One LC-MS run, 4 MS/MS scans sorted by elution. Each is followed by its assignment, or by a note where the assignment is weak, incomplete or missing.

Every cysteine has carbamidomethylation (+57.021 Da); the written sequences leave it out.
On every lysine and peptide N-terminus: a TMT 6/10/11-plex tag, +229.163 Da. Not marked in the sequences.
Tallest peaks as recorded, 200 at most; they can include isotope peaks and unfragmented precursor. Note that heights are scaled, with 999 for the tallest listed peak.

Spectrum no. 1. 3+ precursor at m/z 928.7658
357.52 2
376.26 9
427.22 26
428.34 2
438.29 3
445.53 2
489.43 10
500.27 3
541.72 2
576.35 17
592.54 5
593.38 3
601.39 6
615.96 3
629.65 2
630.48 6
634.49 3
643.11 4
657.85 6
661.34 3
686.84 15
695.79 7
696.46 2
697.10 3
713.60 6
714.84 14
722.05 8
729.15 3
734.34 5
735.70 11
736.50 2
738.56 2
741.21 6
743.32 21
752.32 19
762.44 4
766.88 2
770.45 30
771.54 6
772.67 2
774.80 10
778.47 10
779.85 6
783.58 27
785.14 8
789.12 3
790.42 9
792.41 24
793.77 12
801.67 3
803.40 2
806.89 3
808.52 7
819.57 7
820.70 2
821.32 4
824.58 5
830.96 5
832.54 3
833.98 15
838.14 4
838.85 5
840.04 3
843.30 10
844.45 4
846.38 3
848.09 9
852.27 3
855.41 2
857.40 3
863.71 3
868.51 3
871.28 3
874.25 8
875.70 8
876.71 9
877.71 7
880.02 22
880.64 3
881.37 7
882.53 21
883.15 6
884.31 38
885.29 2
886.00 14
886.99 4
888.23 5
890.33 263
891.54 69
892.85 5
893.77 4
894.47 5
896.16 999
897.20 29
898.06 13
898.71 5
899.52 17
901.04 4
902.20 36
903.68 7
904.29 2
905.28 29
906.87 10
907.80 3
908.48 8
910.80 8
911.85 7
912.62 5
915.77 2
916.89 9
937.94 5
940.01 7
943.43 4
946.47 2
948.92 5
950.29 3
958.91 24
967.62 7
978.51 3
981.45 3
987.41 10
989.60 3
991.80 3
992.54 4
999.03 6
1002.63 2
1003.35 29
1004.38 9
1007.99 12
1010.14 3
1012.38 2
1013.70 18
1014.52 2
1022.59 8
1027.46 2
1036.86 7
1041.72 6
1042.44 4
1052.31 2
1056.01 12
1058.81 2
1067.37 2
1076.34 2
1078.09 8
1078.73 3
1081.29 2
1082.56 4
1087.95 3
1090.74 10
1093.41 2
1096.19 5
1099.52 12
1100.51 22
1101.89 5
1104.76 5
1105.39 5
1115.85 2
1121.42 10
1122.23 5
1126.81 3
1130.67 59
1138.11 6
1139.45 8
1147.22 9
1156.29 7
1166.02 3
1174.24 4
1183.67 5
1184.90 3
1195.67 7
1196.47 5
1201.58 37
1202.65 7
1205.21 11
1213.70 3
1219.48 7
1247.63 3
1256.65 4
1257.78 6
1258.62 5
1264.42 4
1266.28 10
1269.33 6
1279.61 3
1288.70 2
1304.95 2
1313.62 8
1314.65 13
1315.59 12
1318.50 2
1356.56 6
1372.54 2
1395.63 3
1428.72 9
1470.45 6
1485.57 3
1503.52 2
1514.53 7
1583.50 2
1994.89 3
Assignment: AGS[Phospho]SEFDSEHNLTSNEGHSLK (confidence 85%) / AGSS[Phospho]EFDSEHNLTSNEGHSLK (confidence 10%)
Peak assignments, assuming the first: 427.22 b3-H3PO4 | 428.34 b3-H3PO4 M+1 | 743.32 b12-H3PO4^2 | 770.45 y5 | 771.54 y5 M+1 | 792.41 b12^2 | 896.16 precursor-H3PO4^3 | 905.28 b7-H3PO4 | 958.91 b16-H3PO4^2 | 1003.35 b7 | 1004.38 b7 M+1 | 1100.51 y8 | 1130.67 y18^2 | 1201.58 y9 | 1202.65 y9 M+1

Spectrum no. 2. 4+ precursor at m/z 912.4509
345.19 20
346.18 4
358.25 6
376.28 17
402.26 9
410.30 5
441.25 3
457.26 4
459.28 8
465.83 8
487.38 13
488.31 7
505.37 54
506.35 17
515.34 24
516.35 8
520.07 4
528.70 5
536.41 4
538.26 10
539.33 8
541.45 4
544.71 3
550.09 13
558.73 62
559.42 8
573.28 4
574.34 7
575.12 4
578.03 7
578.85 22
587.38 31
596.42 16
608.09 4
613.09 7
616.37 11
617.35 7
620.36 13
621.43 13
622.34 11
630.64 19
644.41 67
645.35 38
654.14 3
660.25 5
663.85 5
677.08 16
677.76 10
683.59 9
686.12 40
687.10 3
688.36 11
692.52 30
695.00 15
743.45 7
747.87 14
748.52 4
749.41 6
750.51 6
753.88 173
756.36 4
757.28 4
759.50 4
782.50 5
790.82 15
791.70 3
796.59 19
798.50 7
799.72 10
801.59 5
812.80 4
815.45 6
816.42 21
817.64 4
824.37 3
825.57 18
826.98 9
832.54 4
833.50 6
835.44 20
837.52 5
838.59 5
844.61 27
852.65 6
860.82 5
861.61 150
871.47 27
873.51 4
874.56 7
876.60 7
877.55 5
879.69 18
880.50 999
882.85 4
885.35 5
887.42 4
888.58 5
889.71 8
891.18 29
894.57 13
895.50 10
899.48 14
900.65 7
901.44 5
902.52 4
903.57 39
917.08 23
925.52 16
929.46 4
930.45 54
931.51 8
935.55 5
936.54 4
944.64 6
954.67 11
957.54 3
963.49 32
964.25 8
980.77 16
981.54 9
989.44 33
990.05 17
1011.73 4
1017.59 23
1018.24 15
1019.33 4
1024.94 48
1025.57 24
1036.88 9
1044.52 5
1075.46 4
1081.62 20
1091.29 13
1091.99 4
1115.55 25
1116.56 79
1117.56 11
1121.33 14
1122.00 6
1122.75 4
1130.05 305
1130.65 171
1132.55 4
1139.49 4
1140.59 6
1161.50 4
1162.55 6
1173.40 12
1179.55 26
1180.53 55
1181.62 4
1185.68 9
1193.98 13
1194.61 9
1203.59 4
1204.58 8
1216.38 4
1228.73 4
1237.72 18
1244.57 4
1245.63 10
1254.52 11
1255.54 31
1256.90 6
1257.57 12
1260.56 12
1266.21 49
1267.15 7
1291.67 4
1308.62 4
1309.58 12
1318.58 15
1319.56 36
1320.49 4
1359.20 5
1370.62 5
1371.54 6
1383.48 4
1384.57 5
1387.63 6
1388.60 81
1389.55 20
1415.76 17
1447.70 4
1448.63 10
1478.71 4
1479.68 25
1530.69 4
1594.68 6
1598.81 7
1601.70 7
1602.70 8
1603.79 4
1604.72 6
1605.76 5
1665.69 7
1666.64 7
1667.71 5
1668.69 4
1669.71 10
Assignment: QTNN[Deamidated]QNWGSQPIAQQPLQGGDHSGNYGYK (confidence 40%) / QTN[Deamidated]NQNWGSQPIAQQPLQGGDHSGNYGYK (confidence 40%) / Q[Deamidated]TNNQNWGSQPIAQQPLQGGDHSGNYGYK (confidence 15%)
Peak assignments, assuming the first: 692.52 y11^2 | 753.88 y19^3 | 816.42 b5 | 844.61 y22^3 | 861.61 y14^2 | 963.49 b15^2 | 989.44 y16^2 | 1017.59 y7 | 1024.94 y17^2 | 1081.62 y18^2 | 1116.56 b7 | 1117.56 b7 M+1 | 1130.05 y19^2 | 1180.53 b20-H2O^2 | 1266.21 y22^2 | 1388.60 b10 | 1389.55 b10 M+1

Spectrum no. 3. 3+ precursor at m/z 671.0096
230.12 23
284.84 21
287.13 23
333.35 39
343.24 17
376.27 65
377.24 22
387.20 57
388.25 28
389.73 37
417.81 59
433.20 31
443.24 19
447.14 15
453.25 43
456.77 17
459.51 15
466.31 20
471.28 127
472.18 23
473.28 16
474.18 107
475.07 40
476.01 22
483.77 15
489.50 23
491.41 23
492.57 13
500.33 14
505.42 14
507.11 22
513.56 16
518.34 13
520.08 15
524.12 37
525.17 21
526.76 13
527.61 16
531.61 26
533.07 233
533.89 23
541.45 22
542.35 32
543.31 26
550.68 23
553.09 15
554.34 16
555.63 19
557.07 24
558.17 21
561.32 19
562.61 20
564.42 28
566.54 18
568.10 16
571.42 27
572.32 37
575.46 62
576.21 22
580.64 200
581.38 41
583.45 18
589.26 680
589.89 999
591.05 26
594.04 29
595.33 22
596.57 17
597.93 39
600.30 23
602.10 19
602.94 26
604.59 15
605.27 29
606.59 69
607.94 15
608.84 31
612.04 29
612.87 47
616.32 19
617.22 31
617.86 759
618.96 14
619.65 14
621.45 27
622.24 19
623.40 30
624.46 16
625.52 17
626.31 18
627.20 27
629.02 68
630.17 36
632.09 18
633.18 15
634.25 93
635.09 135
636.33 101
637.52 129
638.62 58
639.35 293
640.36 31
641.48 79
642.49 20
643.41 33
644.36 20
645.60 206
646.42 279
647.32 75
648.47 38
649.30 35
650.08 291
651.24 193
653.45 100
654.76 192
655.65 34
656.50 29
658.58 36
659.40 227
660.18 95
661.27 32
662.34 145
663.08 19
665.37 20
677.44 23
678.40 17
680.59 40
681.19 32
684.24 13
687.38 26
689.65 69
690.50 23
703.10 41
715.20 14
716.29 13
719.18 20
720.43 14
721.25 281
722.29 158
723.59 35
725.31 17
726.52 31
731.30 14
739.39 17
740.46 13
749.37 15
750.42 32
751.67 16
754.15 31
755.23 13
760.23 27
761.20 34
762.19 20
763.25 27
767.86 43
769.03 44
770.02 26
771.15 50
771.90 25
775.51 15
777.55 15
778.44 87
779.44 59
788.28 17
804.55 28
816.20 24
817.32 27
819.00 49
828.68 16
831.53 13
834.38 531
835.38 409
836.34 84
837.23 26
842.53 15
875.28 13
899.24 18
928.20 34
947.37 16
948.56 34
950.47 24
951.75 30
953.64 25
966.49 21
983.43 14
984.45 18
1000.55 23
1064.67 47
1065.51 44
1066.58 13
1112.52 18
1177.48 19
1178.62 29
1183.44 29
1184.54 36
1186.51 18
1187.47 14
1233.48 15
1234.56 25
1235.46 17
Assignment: GPSPPLN[Deamidated]GNILSCSPDR (confidence 55%) / GPSPPLNGN[Deamidated]ILSCSPDR (confidence 35%)
Peak assignments, assuming the first: 287.13 b1 | 387.20 y3 | 471.28 b3 | 472.18 b3 M+1 | 474.18 y4 | 475.07 y4 M+1 | 533.07 b9^2 | 589.26 b10^2 | 634.25 y5 | 721.25 y6 | 778.44 b6 | 834.38 y7 | 950.47 b8

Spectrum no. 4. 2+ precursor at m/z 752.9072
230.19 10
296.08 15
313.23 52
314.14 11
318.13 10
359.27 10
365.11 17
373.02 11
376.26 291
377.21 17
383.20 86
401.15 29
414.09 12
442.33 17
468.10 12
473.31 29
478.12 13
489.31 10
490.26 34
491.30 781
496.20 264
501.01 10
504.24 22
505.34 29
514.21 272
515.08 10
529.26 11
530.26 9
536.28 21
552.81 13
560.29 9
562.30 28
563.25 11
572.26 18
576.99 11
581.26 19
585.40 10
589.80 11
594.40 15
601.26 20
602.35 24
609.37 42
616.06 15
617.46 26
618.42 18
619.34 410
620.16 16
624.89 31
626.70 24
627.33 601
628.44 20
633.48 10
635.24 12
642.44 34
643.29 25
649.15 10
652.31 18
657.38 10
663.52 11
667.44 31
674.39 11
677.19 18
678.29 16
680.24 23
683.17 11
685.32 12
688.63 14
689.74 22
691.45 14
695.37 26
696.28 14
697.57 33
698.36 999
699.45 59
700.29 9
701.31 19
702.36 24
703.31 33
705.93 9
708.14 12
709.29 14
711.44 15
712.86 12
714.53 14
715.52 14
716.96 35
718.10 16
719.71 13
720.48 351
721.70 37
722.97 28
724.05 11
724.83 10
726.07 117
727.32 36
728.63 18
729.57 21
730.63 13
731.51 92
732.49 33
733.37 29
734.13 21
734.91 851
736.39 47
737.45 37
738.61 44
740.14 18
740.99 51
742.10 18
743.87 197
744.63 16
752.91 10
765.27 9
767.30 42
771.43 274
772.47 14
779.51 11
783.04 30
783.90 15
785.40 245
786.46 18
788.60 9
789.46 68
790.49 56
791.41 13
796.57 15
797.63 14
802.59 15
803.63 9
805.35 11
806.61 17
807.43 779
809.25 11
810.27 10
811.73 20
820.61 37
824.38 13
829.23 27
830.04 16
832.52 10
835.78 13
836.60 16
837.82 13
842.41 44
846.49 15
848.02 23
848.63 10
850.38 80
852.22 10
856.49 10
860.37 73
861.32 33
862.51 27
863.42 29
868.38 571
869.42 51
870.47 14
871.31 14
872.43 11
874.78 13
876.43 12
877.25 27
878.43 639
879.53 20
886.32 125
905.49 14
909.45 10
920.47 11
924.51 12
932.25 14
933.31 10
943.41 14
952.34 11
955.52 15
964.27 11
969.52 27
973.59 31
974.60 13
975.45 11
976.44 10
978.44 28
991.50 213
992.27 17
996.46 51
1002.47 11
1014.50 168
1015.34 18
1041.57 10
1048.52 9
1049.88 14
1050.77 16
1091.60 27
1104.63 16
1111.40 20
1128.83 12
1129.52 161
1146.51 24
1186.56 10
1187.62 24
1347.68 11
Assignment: Q[Deamidated]HHSSAHNK (confidence 98%)
Peak assignments: 376.26 y1 | 377.21 y1 M+1 | 473.31 y2-NH3 | 490.26 y2 | 496.20 b2 | 505.34 y7^2 | 609.37 y3-H2O | 627.33 y3 | 628.44 y3 M+1 | 698.36 y4 | 699.45 y4 M+1 | 702.36 b4-H2O | 703.31 b4-NH3 | 720.48 b4 | 743.87 precursor-H2O^2 | 785.40 y5 | 786.46 y5 M+1 | 789.46 b5-H2O | 807.43 b5 | 850.38 a6 | 860.37 b6-H2O | 878.43 b6 | 879.53 b6 M+1 | 991.50 y7-H2O | 1129.52 b8 | 1146.51 y8

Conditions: In terms of species, the sample is from Homo sapiens. Conditions of this sample: run type: fraction series; strain: Jurkat; material: cells; health: T-cell acute lymphoblastic leukemia cell line; time: 4 hours; tmt channels: vehicle (DMSO) x3, ALV1 1 µM, ALV2 1 µM; fraction: 4. Proteins were proteolysed with trypsin. Mass spectrometer Orbitrap Fusion Lumos, fragmentation CID. Fragment tolerance: 0.5 m/z.